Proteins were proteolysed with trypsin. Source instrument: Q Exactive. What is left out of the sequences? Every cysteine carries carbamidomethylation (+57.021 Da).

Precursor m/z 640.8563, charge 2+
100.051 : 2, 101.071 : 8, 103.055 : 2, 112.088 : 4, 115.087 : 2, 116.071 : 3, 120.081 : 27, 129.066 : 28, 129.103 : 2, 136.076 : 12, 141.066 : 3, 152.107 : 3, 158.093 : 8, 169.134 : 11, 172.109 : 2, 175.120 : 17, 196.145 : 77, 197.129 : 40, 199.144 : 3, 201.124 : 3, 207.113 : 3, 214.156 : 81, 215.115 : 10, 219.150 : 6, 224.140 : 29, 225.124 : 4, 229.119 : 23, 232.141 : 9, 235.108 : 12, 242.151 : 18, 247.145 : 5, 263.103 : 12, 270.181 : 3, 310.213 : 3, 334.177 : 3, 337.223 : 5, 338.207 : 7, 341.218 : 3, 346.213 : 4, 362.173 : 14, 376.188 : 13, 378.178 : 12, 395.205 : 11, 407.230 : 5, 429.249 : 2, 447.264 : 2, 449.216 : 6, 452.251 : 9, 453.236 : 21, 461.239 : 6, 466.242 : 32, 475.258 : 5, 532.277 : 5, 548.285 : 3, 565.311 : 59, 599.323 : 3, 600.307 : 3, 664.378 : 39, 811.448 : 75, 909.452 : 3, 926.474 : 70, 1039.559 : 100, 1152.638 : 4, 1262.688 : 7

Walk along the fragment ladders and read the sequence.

Since the precursor at m/z 640.8563 has charge 2+, its neutral mass is 1279.698 Da.

y series, reading in from the C-terminus, initial value water plus a proton (19.018):
y1 175.120: +156.102 = R
y2 232.141: +57.021 = G
y3 395.205: +163.064 = Y
y4 466.242: +71.037 = A
y5 565.311: +99.069 = V
y6 664.378: +99.067 = V
y7 811.448: +147.070 = F
y8 926.474: +115.026 = D
y9 1039.559: +113.085 = L/I
y10 1152.638: +113.079 = L/I
Difference between MH+ and the last y ion: 128.07 = Q

The matched sequence, QIIDFVVAYGR, has a theoretical mass of 1279.692 Da. Telling L from I takes more than these masses.

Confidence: high, 99%
Assigned peaks: 175.120 -> y1 +R, 232.141 -> y2 +G, 395.205 -> y3 +Y, 466.242 -> y4 +A, 565.311 -> y5 +V, 664.378 -> y6 +V, 811.448 -> y7 +F, 926.474 -> y8 +D, 1039.559 -> y9 +I, 1152.638 -> y10 +I, 242.151 -> b2 +QI, 158.093 -> y1-NH3, 215.115 -> y2-NH3, 378.178 -> y3-NH3, 449.216 -> y4-NH3, 548.285 -> y5-NH3, 909.452 -> y8-NH3, 224.140 -> b2-H2O, 225.124 -> b2-NH3, 337.223 -> b3-H2O, 338.207 -> b3-NH3, 452.251 -> b4-H2O, 453.236 -> b4-NH3, 599.323 -> b5-H2O, 600.307 -> b5-NH3, 101.071 -> a1, 214.156 -> a2, 199.144 -> int. VV, 201.124 -> int. ID-CO, 207.113 -> int. AY-CO, 219.150 -> int. FV-CO, 229.119 -> int. ID, 235.108 -> int. AY, 247.145 -> int. FV, 263.103 -> int. DF, 270.181 -> int. VVA, 334.177 -> int. VAY, 346.213 -> int. FVV, 362.173 -> int. DFV, 376.188 -> int. IDF, 461.239 -> int. DFVV, 475.258 -> int. IDFV, 112.088 -> immonium R-NH3, 120.081 -> immonium F, 136.076 -> immonium Y